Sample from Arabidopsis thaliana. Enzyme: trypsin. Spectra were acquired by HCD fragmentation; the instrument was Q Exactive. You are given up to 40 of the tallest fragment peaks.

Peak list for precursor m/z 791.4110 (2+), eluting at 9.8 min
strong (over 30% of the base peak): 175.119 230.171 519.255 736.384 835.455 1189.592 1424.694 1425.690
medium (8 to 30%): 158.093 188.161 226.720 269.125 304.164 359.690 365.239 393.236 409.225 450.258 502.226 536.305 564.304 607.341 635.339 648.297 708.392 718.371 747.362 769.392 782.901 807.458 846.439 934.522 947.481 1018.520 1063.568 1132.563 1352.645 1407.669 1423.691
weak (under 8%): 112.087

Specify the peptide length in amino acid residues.
A total of 12 residues.

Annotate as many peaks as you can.
112.087,immonium R-NH3
158.093,y(1)-NH3
175.119,y(1)
230.171,cleaved tag
304.164,y(2)
365.239,a(1)
393.236,b(1)
450.258,b(2)
502.226,y(4)-NH3
519.255,y(4)
536.305,a(3)
564.304,b(3)
607.341,a(4)
635.339,b(4)
648.297,y(5)
708.392,a(5)
718.371,b(5)-H2O
736.384,b(5)
747.362,y(6)
782.901,p-NH3²⁺
807.458,a(6)
835.455,b(6)
846.439,y(7)
934.522,b(7)
947.481,y(8)
1018.520,y(9)
1063.568,b(8)
1132.563,y(10)
1189.592,y(11)

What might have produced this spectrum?
[TMT6plex]-YGNATVVENTER (confidence 99%)

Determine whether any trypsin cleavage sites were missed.
There are none.